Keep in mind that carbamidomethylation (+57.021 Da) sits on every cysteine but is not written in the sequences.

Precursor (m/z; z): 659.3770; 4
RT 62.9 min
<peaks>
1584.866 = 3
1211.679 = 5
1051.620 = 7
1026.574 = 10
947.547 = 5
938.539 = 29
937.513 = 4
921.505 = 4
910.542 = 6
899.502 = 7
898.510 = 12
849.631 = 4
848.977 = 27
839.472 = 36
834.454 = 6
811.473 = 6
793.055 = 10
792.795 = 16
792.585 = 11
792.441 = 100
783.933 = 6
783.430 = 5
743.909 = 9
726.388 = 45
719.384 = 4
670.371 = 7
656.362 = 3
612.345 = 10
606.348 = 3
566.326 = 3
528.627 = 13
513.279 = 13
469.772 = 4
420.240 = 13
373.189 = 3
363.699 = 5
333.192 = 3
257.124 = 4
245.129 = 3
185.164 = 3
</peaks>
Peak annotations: int(PF) = 245.13; y2+ = 333.19; b7++ = 363.70; int(PFQ) = 373.19; b8++ = 420.24; b9++ = 469.77; b5+ = 513.28; y13+++ = 528.63; y14+++ = 566.33; y10++ = 606.35; b6+ = 612.35; y11++ = 670.37; b7+ = 726.39; y12++ = 743.91; y13-H2O++ = 783.43; y13-NH3++ = 783.93; y13++ = 792.44; a8+ = 811.47; b8+ = 839.47; y14++ = 848.98; y15++ = 898.51; a9+ = 910.54; b9-NH3+ = 921.51; b9+ = 938.54; y8+ = 1026.57; b10+ = 1051.62; y10+ = 1211.68
Match: RVGEAVNLVIPFQGKPRPELTWK
Match confidence: 0.99
Modified residues: none
Calculated mass: 2633.4806 Da
Precursor mass error: -0.6 ppm
Intensity explained: 83%
Bonds covered: 11 of 22
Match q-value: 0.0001
Organism: Mus musculus
Stretches of unproven order: R1-A5, G14-K15, P16-T21, W22-K23

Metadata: The biological material was derived from Mus musculus. Experimental condition: material: tibialis anterior muscle (pooled); extract: diGly (K-ε-GG) ubiquitin remnant peptide enrichment. Digestion of the proteins employed trypsin. The instrument in this experiment was Orbitrap Fusion Lumos; ions were fragmented by HCD.